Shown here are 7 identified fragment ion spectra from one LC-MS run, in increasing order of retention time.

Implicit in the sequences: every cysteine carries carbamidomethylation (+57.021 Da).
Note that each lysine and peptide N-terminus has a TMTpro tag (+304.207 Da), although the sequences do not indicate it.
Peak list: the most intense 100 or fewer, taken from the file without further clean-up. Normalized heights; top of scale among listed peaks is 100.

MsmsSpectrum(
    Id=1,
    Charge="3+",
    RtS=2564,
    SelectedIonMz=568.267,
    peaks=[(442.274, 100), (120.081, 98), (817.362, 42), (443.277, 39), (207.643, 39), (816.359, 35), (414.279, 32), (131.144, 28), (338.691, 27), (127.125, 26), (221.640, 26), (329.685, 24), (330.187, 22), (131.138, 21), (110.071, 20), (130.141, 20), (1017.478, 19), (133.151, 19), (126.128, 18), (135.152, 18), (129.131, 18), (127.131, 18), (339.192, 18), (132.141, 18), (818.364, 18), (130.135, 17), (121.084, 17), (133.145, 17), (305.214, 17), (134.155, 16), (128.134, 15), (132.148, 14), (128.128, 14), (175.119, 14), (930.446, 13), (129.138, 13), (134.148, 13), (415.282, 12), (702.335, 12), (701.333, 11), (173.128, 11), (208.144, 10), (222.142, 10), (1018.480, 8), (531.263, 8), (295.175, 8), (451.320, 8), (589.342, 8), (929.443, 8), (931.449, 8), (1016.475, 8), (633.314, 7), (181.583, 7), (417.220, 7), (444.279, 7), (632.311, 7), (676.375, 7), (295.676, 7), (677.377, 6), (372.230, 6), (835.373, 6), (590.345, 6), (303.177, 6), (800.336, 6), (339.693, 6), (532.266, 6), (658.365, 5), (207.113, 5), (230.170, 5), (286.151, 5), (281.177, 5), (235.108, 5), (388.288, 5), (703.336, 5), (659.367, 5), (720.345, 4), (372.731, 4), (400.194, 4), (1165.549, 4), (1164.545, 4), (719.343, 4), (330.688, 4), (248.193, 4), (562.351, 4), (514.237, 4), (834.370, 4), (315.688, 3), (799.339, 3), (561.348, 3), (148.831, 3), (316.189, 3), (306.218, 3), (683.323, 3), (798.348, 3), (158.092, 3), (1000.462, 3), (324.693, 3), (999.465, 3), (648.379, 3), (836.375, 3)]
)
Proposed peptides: {"HFSIDS[+79.9663]TNNQR": 0.90, "HFS[+79.9663]IDSTNNQR": 0.10}
Same sequence; the site is what is uncertain.
PTMs: phosphorylation on S6
Formula: C62[13C]7H109N20[15N]2O26P
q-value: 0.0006
Interpreted peaks for the leading candidate:
- imm(H), 110.07
- imm(F), 120.08
- imm(F)+i, 121.08
- reporter, 126.13
- reporter, 127.13
- reporter, 127.13
- reporter, 128.13
- reporter, 128.13
- reporter, 129.13
- reporter, 129.14
- reporter, 130.14
- reporter, 130.14
- reporter, 131.14
- reporter, 131.14
- reporter, 132.14
- reporter, 132.15
- reporter, 133.15
- reporter, 133.15
- reporter, 134.15
- reporter, 134.16
- reporter, 135.15
- y1-17, 158.09
- y1, 175.12
- int(FS-28), 207.11
- b1(2+), 221.64
- b1(2+)+i, 222.14
- int(FS), 235.11
- y2-17, 286.15
- b2(2+), 295.18
- b2(2+)+i, 295.68
- y2, 303.18
- tag ion, 305.21
- tag ion+i, 306.22
- b3-18(2+), 329.69
- b3(2+), 338.69
- b3(2+)+i, 339.19
- b3(2+)+2i, 339.69
- y3-17, 400.19
- a1, 414.28
- a1+i, 415.28
- y3, 417.22
- b1, 442.27
- b1+i, 443.28
- b1+2i, 444.28
- y4-17, 514.24
- y4, 531.26
- y4+i, 532.27
- a2, 561.35
- b2, 589.34
- b2+i, 590.35
- y5, 632.31
- a3, 648.38
- b3-18, 658.37
- b3-18+i, 659.37
- b3, 676.38
- y6-98, 701.33
- y7-98, 816.36
- y8-98, 929.44
- y9-98, 1016.48

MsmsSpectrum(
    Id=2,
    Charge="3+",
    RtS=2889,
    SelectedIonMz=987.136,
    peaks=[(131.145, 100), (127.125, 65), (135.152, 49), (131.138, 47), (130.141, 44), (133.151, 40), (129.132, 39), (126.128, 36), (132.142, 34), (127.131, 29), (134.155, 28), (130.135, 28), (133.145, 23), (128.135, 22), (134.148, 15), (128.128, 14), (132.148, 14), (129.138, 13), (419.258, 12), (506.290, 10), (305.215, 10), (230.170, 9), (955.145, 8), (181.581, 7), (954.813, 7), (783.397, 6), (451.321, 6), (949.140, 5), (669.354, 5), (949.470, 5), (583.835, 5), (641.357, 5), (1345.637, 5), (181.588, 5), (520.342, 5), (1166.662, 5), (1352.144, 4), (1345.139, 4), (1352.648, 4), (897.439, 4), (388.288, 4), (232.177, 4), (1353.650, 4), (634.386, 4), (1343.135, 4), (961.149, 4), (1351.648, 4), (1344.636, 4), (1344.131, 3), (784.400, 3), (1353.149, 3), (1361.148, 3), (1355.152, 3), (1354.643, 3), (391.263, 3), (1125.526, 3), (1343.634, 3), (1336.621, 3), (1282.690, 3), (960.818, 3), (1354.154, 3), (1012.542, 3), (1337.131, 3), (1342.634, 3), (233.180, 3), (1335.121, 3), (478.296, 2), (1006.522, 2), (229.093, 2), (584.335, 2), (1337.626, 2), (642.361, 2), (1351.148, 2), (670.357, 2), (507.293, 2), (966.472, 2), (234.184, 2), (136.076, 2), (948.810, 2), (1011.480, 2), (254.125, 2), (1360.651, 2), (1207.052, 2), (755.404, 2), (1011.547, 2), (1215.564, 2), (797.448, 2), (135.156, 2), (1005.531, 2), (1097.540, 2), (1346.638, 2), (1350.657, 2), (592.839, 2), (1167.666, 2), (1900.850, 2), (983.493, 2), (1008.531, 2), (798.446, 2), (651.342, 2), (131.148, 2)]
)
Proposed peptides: {"NSYNNNNNNNIDVNRYNS[+79.9663]K": 0.99}
PTMs: phosphorylation on S18
Formula: C107[13C]14H190N35[15N]4O45P
Interpreted peaks:
- reporter, 126.13
- reporter, 127.13
- reporter, 127.13
- reporter, 128.13
- reporter, 128.14
- reporter, 129.13
- reporter, 129.14
- reporter, 130.14
- reporter, 130.14
- reporter, 131.14
- reporter, 131.15
- reporter, 131.15
- reporter, 132.14
- reporter, 132.15
- reporter, 133.15
- reporter, 133.15
- reporter, 134.15
- reporter, 134.16
- reporter, 135.15
- reporter, 135.16
- imm(Y), 136.08
- tag ion, 305.22
- a1, 391.26
- b1, 419.26
- y1, 451.32
- a2, 478.30
- b2, 506.29
- b2+i, 507.29
- y2-98, 520.34
- y7-98(2+), 583.84
- y7-98(2+)+i, 584.34
- y3-98, 634.39
- a3, 641.36
- a3+i, 642.36
- b3-18, 651.34
- b3, 669.35
- b3+i, 670.36
- a4, 755.40
- b4, 783.40
- b4+i, 784.40
- y4-98, 797.45
- y4-98+i, 798.45
- b5, 897.44
- a6, 983.49
- b6, 1011.48
- b7, 1125.53
- y7-98, 1166.66
- y7-98+i, 1167.67

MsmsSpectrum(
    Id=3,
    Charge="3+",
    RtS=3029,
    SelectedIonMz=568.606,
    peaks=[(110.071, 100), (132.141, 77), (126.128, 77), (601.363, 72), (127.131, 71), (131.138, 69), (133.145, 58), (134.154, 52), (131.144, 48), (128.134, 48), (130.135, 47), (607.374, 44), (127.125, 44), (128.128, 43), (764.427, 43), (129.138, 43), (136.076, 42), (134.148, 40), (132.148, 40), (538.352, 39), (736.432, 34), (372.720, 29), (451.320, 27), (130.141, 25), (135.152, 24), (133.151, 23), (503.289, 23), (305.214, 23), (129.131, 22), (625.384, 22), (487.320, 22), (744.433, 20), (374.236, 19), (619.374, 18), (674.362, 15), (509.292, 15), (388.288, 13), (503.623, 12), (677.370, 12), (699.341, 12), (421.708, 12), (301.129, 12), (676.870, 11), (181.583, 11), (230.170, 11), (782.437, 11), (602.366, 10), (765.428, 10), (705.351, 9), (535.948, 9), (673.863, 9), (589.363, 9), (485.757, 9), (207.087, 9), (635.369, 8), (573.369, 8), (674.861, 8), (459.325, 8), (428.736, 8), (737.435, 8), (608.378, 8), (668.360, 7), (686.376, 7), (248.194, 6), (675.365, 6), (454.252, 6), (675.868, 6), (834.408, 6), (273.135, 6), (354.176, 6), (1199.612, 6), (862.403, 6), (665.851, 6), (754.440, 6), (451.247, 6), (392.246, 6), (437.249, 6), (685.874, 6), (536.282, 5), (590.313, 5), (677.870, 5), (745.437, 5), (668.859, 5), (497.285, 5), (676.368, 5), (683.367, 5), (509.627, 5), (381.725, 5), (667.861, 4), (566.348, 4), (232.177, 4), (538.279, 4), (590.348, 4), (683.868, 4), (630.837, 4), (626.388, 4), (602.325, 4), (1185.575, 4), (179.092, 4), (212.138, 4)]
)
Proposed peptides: {"S[+79.9663]LNYHS[+79.9663]SK": 0.98}
PTMs: phosphorylation on S1 and phosphorylation on S6
Formula: C56[13C]14H114N14[15N]4O26P2
Interpreted peaks:
- imm(H), 110.07
- reporter, 126.13
- reporter, 127.13
- reporter, 127.13
- reporter, 128.13
- reporter, 128.13
- reporter, 129.13
- reporter, 129.14
- reporter, 130.14
- reporter, 130.14
- reporter, 131.14
- reporter, 131.14
- reporter, 132.14
- reporter, 132.15
- reporter, 133.15
- reporter, 133.15
- reporter, 134.15
- reporter, 134.15
- reporter, 135.15
- imm(Y), 136.08
- int(YH-28), 273.14
- int(YH), 301.13
- tag ion, 305.21
- y4-98(2+), 372.72
- y4(2+), 421.71
- b5-98(2+), 451.25
- y1, 451.32
- y5-98(2+), 454.25
- b2-98, 487.32
- prec-98(3+), 535.95
- prec-98(3+)+i, 536.28
- y2, 538.35
- b3-98, 601.36
- b3-98+i, 602.37
- y3-98, 607.37
- y3-98+i, 608.38
- b3, 699.34
- y3, 705.35
- y4-98, 744.43
- y4-98+i, 745.44
- b4-98, 764.43
- b4-98+i, 765.43
- a4, 834.41
- b4, 862.40

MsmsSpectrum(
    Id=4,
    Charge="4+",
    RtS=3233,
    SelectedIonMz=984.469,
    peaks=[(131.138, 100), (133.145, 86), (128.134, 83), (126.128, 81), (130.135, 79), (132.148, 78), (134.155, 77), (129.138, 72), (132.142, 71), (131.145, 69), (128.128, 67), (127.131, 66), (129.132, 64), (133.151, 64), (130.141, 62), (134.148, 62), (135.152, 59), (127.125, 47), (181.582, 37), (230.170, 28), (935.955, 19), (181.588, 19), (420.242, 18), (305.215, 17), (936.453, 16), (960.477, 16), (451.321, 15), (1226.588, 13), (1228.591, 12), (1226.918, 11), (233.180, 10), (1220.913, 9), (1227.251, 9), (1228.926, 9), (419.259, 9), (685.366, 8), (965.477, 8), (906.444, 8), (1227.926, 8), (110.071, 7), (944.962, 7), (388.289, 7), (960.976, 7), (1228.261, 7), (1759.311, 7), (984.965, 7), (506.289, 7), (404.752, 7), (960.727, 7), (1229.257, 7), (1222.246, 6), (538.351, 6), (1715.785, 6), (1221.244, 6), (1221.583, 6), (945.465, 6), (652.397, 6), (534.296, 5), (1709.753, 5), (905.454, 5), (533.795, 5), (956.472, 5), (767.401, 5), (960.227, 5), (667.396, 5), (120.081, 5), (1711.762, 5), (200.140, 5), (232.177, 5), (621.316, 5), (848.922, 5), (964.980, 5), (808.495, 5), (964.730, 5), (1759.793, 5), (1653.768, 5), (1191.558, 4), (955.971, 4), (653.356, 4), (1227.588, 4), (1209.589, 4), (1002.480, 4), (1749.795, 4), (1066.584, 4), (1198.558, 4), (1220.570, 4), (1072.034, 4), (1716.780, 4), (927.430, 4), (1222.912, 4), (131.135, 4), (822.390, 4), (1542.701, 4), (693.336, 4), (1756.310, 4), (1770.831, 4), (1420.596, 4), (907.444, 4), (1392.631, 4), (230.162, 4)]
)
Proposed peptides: {"DSNSNKDS[+79.9663]EENVNLNQYNDEERNSK": 0.90, "DSNSNKDSEENVNLNQY[+79.9663]NDEERNSK": 0.05}
Same sequence; the site is what is uncertain.
PTMs: phosphorylation on S8
Formula: C139[13C]21H256N41[15N]6O65P
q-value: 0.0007
Interpreted peaks for the leading candidate:
- reporter, 126.13
- reporter, 127.13
- reporter, 127.13
- reporter, 128.13
- reporter, 128.13
- reporter, 129.13
- reporter, 129.14
- reporter, 130.14
- reporter, 130.14
- reporter, 131.14
- reporter, 131.14
- reporter, 131.15
- reporter, 132.14
- reporter, 132.15
- reporter, 133.15
- reporter, 133.15
- reporter, 134.15
- reporter, 134.16
- reporter, 135.15
- tag ion, 305.22
- y4(2+), 404.75
- b1, 420.24
- y1, 451.32
- y6(2+), 533.80
- y6(2+)+i, 534.30
- y2, 538.35
- b3, 621.32
- y3, 652.40
- b7(2+), 685.37
- y4, 808.50
- b5, 822.39
- b10-98(2+), 848.92
- y13-17(2+), 955.97
- y13-17(2+)+i, 956.47
- y6, 1066.58
- y17-17(2+), 1191.56
- y24-17(2+), 1749.80

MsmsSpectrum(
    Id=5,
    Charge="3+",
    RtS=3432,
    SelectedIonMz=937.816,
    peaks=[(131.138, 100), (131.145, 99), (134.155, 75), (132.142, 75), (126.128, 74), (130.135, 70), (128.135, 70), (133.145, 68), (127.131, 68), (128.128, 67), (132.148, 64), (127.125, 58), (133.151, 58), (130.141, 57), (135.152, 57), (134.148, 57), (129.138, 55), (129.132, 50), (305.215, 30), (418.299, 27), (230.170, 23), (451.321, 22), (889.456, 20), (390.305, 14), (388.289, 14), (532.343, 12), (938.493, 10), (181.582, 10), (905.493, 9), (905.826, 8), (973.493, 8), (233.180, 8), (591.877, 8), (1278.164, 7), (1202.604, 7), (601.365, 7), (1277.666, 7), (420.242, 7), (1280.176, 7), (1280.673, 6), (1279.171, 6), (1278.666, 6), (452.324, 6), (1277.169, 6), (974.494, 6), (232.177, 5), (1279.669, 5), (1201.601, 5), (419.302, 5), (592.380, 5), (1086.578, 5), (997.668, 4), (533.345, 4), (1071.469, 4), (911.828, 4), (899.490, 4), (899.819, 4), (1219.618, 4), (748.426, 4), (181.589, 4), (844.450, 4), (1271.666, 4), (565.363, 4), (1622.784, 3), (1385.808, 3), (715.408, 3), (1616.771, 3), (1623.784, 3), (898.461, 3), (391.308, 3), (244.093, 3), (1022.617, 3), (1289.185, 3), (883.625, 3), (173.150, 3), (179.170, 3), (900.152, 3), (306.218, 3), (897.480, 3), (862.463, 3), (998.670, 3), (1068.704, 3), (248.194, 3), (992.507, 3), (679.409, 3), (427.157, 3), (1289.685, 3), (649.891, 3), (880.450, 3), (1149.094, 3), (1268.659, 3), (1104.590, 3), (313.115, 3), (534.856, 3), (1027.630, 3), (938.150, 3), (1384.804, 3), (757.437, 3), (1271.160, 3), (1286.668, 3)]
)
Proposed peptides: {"INS[+79.9663]NEEIDQSDNANKK": 0.98}
PTMs: phosphorylation on S3
Formula: C96[13C]21H195N26[15N]6O44P
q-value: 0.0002
Interpreted peaks:
- reporter, 126.13
- reporter, 127.13
- reporter, 127.13
- reporter, 128.13
- reporter, 128.14
- reporter, 129.13
- reporter, 129.14
- reporter, 130.14
- reporter, 130.14
- reporter, 131.14
- reporter, 131.15
- reporter, 132.14
- reporter, 132.15
- reporter, 133.15
- reporter, 133.15
- reporter, 134.15
- reporter, 134.16
- reporter, 135.15
- tag ion, 305.22
- tag ion+i, 306.22
- a1, 390.31
- a1+i, 391.31
- b1, 418.30
- b1+i, 419.30
- y1, 451.32
- y1+i, 452.32
- b2, 532.34
- b2+i, 533.35
- y4(2+), 534.86
- y5(2+), 591.88
- y5(2+)+i, 592.38
- b3-98, 601.37
- b4-98, 715.41
- y8-17(2+), 748.43
- b5-98, 844.45
- y2, 883.63
- b6-98, 973.49
- b6-98+i, 974.49
- y3, 997.67
- y3+i, 998.67
- y4, 1068.70
- b6, 1071.47
- b7-98, 1086.58
- b8-98, 1201.60
- b8-98+i, 1202.60
- y7, 1384.80
- y7+i, 1385.81

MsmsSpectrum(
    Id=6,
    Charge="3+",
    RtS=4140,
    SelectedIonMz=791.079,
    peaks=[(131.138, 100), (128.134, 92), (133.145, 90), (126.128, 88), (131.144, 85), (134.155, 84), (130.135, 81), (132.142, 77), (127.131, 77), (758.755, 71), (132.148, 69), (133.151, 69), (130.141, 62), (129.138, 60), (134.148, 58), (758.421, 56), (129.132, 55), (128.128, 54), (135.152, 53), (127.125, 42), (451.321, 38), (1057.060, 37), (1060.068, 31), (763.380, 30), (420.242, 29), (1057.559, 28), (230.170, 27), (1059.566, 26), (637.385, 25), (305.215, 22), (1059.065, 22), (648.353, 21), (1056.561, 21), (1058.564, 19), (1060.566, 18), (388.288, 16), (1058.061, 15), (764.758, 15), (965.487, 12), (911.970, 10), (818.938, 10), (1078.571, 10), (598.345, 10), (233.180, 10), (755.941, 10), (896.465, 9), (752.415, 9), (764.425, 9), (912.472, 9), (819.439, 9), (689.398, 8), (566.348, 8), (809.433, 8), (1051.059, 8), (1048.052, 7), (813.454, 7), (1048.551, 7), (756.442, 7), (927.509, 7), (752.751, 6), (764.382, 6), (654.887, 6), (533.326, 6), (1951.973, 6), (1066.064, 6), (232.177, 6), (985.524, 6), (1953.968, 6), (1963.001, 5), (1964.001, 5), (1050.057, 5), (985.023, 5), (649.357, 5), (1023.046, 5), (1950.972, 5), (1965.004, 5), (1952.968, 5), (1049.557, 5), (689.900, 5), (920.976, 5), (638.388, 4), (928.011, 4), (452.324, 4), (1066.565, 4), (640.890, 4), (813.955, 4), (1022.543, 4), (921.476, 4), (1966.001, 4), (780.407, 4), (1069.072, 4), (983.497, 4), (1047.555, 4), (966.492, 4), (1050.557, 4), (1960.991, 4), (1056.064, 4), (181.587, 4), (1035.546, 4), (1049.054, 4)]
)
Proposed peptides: {"DIDDKIS[+79.9663]SGDADK": 0.98}
PTMs: phosphorylation on S7
Formula: C79[13C]21H167N18[15N]6O38P
Interpreted peaks:
- reporter, 126.13
- reporter, 127.13
- reporter, 127.13
- reporter, 128.13
- reporter, 128.13
- reporter, 129.13
- reporter, 129.14
- reporter, 130.14
- reporter, 130.14
- reporter, 131.14
- reporter, 131.14
- reporter, 132.14
- reporter, 132.15
- reporter, 133.15
- reporter, 133.15
- reporter, 134.15
- reporter, 134.16
- reporter, 135.15
- tag ion, 305.22
- b1, 420.24
- y1, 451.32
- y1+i, 452.32
- b2, 533.33
- y2, 566.35
- b5(2+), 598.35
- y3, 637.39
- y3+i, 638.39
- b3, 648.35
- b3+i, 649.36
- b6(2+), 654.89
- b7-98(2+), 689.40
- b7-98(2+)+i, 689.90
- y4, 752.42
- y9-98(2+), 755.94
- y9-98(2+)+i, 756.44
- prec-98(3+), 758.42
- prec-98(3+)+i, 758.76
- b4, 763.38
- b4+i, 764.38
- y5, 809.43
- y10-98(2+), 813.45
- y10-98(2+)+i, 813.96
- b10-98(2+), 818.94
- b10-98(2+)+i, 819.44
- y6, 896.47
- b12-98(2+), 911.97
- b12-98(2+)+i, 912.47
- y12-98(2+), 927.51
- y12-98(2+)+i, 928.01
- y7-98, 965.49
- y7-98+i, 966.49
- y8-98, 1078.57

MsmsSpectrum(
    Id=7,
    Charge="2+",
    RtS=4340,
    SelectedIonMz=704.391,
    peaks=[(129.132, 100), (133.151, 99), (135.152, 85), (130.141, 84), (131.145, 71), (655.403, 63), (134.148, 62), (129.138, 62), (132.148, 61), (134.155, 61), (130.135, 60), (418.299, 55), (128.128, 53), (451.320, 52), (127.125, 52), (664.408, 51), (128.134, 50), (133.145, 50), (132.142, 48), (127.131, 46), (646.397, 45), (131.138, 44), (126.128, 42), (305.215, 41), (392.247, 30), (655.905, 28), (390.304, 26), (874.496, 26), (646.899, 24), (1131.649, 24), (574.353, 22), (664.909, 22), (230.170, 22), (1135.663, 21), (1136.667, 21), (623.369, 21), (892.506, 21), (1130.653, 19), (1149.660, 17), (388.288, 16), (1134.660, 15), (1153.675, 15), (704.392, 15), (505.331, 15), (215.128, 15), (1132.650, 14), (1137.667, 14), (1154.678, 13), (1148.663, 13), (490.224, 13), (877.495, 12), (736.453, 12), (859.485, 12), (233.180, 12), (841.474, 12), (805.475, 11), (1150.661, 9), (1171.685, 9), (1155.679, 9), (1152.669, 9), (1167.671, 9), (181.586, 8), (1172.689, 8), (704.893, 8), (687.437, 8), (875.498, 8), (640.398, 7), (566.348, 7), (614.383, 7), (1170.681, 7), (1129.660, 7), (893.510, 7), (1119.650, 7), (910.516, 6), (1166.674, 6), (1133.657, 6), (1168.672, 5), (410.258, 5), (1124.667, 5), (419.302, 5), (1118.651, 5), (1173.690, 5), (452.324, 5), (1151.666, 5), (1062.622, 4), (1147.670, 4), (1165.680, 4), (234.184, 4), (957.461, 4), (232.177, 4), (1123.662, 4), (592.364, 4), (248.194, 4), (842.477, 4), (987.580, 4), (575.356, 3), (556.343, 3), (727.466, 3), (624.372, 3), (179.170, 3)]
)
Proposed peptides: {"ISS[+79.9663]LGDK": 0.98}
PTMs: phosphorylation on S3
Formula: C46[13C]14H105N10[15N]4O21P
Interpreted peaks:
- reporter, 126.13
- reporter, 127.13
- reporter, 127.13
- reporter, 128.13
- reporter, 128.13
- reporter, 129.13
- reporter, 129.14
- reporter, 130.14
- reporter, 130.14
- reporter, 131.14
- reporter, 131.15
- reporter, 132.14
- reporter, 132.15
- reporter, 133.15
- reporter, 133.15
- reporter, 134.15
- reporter, 134.16
- reporter, 135.15
- tag ion, 305.22
- a1, 390.30
- b1, 418.30
- b1+i, 419.30
- y1, 451.32
- y1+i, 452.32
- b2, 505.33
- y2, 566.35
- b3-98, 574.35
- b3-98+i, 575.36
- y3, 623.37
- y3+i, 624.37
- prec-98(2+), 655.40
- prec-98(2+)+i, 655.91
- b4-98, 687.44
- prec(2+), 704.39
- prec(2+)+i, 704.89
- y4, 736.45
- y5-98, 805.48
- b6-98, 859.49
- y6-98, 892.51
- y6-98+i, 893.51
- b6, 957.46

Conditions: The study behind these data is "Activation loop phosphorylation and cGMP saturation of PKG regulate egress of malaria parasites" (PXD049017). Origin (species): Plasmodium falciparum 3D7. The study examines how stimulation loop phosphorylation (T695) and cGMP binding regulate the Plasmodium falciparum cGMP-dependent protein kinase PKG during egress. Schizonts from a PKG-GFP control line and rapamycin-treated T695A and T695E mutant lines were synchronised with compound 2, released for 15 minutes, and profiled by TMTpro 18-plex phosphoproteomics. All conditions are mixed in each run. The sample: strain: 3D7; material: schizonts; treatment: compound 2 for 2 h then washout for 15 min; extract: phosphopeptides (SMOAC TiO2 and Fe-NTA), high pH reversed-phase fraction; tmt mix: PKG-GFP control, pkg T695A and pkg T695E lines (rapamycin treated), 3 biological x 2 technical replicates; fraction: 4. The protease here was trypsin. The instrument in this experiment was Orbitrap Eclipse; ions were fragmented by HCD.